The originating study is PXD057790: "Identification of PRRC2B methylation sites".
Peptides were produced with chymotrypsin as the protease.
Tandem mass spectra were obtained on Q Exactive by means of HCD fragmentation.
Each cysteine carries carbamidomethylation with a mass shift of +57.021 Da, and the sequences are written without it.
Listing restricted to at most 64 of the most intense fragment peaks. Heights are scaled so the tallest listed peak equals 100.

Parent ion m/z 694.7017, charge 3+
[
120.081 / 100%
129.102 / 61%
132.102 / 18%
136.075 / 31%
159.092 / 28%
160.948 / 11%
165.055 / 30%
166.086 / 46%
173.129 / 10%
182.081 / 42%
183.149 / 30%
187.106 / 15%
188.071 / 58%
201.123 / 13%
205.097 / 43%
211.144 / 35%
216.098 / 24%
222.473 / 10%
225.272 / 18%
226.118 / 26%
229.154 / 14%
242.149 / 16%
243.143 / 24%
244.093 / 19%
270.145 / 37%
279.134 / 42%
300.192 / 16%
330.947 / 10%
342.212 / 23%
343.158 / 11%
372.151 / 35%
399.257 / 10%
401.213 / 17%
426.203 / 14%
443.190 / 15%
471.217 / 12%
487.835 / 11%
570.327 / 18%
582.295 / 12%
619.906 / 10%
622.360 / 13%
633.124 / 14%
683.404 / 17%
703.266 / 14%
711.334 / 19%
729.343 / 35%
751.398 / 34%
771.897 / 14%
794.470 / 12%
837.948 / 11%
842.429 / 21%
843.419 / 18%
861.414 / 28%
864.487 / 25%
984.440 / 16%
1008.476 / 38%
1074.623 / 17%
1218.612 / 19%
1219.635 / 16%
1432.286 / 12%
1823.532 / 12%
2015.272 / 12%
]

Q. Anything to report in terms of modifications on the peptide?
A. No, none to report.

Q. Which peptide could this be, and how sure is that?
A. NEQVDKFFPLIEVNKVY (prob. 0.99)

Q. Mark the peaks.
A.
y1 182.081
y5 622.360
y6 751.398
y7 864.487
y9 1074.623
b2 244.093
b3 372.151
b4 471.217
b7 861.414
b8 1008.476
b10 1218.612
b13-NH3²⁺ 771.897
a2 216.098
VNK internal 342.212
QVD internal 343.158
immonium F 120.081
immonium Y 136.075

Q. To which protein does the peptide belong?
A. Replication protein A 70 kDa DNA-binding subunit (RPA1, P27694), residues 239 to 255.